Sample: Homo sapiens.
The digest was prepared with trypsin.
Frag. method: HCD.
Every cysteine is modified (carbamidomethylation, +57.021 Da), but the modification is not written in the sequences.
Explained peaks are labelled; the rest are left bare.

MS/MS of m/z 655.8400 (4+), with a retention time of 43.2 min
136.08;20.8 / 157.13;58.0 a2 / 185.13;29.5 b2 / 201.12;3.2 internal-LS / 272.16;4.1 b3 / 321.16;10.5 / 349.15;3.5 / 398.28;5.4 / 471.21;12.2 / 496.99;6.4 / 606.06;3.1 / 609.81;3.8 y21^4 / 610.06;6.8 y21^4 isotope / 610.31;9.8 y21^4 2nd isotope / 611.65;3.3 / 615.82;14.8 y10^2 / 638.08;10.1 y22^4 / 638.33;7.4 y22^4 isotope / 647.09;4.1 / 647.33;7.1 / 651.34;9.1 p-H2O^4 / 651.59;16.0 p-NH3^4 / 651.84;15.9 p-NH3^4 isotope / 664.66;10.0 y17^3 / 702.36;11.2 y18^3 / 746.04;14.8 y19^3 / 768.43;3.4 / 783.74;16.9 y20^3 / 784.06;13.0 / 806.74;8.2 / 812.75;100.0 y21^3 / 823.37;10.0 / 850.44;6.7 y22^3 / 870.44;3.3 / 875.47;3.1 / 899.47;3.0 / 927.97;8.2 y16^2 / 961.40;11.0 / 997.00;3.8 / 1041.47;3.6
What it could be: {"ALSLMLHTADISHPAKAWDLHHR": 0.90}
Calculated monoisotopic mass: 2619.3492 Da
From protein: Dual specificity calcium/calmodulin-dependent 3',5'-cyclic nucleotide phosphodiesterase 1C (PDE1C, Q14123)
Observed mass: 2619.331 Da
Residues whose order the peaks leave open: T8-H13, P14-R23